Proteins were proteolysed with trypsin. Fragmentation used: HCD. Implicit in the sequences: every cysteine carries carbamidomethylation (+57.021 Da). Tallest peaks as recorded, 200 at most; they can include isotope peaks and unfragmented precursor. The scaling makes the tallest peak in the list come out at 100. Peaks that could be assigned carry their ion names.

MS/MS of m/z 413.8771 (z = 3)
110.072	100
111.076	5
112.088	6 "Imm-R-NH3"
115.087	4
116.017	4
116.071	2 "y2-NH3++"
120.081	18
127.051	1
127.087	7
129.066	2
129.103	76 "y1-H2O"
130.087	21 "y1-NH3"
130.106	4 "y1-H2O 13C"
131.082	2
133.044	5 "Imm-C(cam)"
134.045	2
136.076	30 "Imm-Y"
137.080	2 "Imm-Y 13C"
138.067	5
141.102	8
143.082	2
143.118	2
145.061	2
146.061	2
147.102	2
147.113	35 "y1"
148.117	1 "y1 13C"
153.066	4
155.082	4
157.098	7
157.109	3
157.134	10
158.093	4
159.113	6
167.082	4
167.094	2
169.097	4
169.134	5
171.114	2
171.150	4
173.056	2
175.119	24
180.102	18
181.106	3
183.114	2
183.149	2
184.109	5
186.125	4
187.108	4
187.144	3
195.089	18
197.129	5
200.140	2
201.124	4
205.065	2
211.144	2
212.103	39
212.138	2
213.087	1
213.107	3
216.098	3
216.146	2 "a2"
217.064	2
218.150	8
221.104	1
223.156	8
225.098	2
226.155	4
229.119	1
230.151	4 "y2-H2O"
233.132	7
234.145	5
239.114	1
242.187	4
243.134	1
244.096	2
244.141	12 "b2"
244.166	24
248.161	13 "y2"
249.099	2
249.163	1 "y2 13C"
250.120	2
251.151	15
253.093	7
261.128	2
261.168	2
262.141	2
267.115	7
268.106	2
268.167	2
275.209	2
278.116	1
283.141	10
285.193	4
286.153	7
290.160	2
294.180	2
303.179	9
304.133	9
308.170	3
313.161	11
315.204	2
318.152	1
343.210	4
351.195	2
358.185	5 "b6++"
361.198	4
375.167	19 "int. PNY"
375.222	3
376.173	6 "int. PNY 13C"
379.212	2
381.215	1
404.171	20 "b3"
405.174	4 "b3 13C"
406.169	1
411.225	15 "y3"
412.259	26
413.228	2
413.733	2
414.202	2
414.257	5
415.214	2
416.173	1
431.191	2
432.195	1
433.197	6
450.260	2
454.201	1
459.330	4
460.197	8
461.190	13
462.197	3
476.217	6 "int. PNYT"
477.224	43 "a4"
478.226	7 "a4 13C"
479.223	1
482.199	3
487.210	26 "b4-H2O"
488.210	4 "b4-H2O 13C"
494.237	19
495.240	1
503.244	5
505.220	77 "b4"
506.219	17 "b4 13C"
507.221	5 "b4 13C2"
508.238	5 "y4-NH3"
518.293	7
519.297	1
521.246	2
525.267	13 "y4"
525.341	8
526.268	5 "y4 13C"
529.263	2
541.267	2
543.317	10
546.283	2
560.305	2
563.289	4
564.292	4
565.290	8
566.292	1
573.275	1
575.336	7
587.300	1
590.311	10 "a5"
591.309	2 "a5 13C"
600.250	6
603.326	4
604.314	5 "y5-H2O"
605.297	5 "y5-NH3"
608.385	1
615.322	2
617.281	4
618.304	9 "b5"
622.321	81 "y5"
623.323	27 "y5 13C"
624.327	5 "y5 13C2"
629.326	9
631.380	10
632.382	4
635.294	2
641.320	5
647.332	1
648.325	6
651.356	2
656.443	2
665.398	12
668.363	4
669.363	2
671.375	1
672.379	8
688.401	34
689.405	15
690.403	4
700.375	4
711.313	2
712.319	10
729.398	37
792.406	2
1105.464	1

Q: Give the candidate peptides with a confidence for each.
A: RSCTLPNYTK
Confidence in the match: 99%

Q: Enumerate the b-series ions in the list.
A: b2, b3, b4, b5 and b6.

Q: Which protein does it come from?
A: Structural maintenance of chromosomes flexible hinge domain-containing protein 1 (SMCHD1, A6NHR9), residues 1708 to 1717.

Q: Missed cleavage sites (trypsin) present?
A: 1 in total, after R1.